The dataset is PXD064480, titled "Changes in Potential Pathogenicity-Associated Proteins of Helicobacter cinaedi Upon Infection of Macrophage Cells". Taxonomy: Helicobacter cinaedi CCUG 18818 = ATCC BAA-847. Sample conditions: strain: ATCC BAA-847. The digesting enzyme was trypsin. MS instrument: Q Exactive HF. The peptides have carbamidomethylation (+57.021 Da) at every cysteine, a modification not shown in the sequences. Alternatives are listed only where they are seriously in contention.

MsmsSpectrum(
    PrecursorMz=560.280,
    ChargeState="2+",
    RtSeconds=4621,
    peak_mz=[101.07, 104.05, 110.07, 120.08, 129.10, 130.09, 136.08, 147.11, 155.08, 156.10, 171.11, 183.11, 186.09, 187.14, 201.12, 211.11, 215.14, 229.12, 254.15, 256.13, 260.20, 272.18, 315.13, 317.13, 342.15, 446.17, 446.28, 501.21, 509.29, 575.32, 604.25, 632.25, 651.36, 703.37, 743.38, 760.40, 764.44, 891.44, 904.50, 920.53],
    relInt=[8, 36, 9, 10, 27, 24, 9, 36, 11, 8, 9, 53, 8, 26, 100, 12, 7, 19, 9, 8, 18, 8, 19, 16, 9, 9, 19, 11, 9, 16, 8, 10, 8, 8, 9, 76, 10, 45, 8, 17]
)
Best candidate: EVMGQEWIK
Match confidence: confident
Modified residues: none; Matched intensity: 68%; Backbone bonds with an ion: 7 of 8; Taxon: Helicobacter cinaedi; Precursor neutral mass: 1118.545 Da
Peak annotations: imm Q 101.07 | imm M 104.05 | y1-H2O 129.10 | y1-NH3 130.09 | y1 147.11 | internal GQ 186.09 | a2 201.12 | b2-H2O 211.11 | b2 229.12 | y2 260.20 | internal GQE 315.13 | internal MGQ 317.13 | b3-H2O 342.15 | internal MGQE 446.17 | y3 446.28 | internal GQEW 501.21 | y4 575.32 | y5 703.37 | y6 760.40 | y7 891.44